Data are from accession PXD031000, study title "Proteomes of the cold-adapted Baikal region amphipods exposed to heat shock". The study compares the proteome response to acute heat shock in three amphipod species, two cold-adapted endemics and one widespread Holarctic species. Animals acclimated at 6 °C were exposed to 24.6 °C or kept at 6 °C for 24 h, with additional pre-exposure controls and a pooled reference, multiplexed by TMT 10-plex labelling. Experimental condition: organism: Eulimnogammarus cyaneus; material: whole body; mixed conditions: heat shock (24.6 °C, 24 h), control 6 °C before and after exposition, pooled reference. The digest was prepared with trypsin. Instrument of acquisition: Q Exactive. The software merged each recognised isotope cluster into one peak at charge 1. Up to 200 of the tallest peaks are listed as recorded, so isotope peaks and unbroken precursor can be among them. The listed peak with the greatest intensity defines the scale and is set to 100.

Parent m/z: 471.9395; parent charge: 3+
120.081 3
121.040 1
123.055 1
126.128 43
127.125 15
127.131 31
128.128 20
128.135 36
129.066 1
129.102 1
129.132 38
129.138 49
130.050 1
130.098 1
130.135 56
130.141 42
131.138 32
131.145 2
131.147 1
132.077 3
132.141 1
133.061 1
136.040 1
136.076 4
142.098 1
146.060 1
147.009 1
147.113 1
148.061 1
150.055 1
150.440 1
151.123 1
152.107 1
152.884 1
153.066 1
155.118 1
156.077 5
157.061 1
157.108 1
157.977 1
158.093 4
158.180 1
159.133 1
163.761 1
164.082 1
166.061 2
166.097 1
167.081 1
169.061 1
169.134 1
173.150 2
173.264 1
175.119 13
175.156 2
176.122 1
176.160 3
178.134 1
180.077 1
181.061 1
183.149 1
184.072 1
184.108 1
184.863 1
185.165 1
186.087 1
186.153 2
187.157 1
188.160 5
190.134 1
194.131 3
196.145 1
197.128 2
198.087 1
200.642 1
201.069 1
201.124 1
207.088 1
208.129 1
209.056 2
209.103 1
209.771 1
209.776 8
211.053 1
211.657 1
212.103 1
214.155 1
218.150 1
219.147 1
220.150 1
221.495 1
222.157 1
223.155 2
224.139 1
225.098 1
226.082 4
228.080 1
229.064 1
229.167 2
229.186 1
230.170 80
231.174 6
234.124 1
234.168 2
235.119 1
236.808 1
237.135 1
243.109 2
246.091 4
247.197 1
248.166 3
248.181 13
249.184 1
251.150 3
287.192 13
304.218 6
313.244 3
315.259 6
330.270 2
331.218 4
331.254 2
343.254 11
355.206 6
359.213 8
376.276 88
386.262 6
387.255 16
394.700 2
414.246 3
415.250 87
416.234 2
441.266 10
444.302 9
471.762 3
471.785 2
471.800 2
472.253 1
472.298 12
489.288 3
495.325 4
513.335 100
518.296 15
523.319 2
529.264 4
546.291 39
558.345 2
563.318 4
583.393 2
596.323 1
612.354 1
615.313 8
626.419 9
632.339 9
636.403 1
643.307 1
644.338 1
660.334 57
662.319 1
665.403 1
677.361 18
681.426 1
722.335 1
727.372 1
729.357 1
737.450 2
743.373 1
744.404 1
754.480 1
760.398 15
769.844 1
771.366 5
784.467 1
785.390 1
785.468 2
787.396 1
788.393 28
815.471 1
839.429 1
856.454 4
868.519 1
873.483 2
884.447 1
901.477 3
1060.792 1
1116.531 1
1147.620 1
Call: (tmt)-GQMNQLHK(tmt) [confident]
PTMs: a TMT 6/10/11-plex tag on the N-terminus and a TMT 6/10/11-plex tag on K8
Theoretical neutral mass: 1412.7964 Da
Mass error: +0.2 ppm
Matched intensity: 76%
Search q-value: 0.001
Observed mass: 1412.797 Da
Order not shown by the fragments: none
Fragment ions: {"376.276": "y1", "513.335": "y2", "626.419": "y3", "754.480": "y4", "868.519": "y5", "287.192": "b1", "415.250": "b2", "546.291": "b3", "660.334": "b4", "788.393": "b5", "901.477": "b6", "495.325": "y2-H2O", "737.450": "y4-NH3", "529.264": "b3-NH3", "643.307": "b4-NH3", "771.366": "b5-NH3", "884.447": "b6-NH3", "387.255": "a2", "518.296": "a3", "632.339": "a4", "760.398": "a5", "873.483": "a6", "223.155": "int. LH-CO", "243.109": "int. NQ", "246.091": "int. MN", "251.150": "int. LH", "230.170": "whole tag", "126.128": "reporter", "127.125": "reporter", "127.131": "reporter", "128.128": "reporter", "128.135": "reporter", "129.132": "reporter", "129.138": "reporter", "130.135": "reporter", "130.141": "reporter", "131.138": "reporter", "131.145": "reporter", "131.147": "reporter", "231.174": "whole tag 13C"}